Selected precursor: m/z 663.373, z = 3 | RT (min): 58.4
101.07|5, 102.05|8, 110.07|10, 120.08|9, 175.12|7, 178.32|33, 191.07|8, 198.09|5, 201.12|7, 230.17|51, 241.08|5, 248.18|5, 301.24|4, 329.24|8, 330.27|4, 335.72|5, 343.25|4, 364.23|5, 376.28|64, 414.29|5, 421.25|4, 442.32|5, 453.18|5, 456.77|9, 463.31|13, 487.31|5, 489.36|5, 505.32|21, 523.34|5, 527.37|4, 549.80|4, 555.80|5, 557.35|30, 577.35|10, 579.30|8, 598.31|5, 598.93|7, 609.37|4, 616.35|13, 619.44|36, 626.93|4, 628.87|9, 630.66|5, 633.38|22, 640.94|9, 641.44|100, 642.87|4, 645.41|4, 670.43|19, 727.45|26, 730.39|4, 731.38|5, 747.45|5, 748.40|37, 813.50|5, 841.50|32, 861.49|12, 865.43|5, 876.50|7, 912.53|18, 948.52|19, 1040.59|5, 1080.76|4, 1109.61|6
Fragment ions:
immonium Q: 101.07
immonium E: 102.05
int. SL: 201.12
tag ion: 230.17
a1: 301.24
b1: 329.24
y1: 376.28
b2: 442.32
y2-H2O: 487.31
y2: 505.32
b3: 557.35
y3-NH3: 616.35
y3: 633.38
b4: 670.43
b5: 727.45
y4-H2O: 730.39
y4-NH3: 731.38
y4: 748.40
a6: 813.50
b6: 841.50
y5: 861.49
b7: 912.53
y6: 948.52
b8: 1040.59
b9-H2O: 1109.61
Suggested sequence: [+229.1629]-VIDLGNAQSLDQEK[+229.1629], secure, 99%
Modifications: a TMT 6/10/11-plex tag on the N-terminus and a TMT 6/10/11-plex tag on K14
Formula: C80[13C]8H148N20[15N]2O29
Calculated monoisotopic mass: 1987.0992 Da
Intensity explained: 53%
Source protein: Obscurin (Obscn, A2AAJ9)
Location: 8725-8738
Measured neutral mass: 1987.097 Da

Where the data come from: Source organism: Mus musculus. Recorded for this sample: strain: C57BL/6J; material: quadriceps muscle; extract: TiO2 phosphopeptide enrichment (acetyl-lysine flow-through); sex: female; mixed groups: young, aged, aged + Corylin, pooled reference. Proteins were proteolysed with trypsin. The mass spectrometer was Orbitrap Fusion Lumos.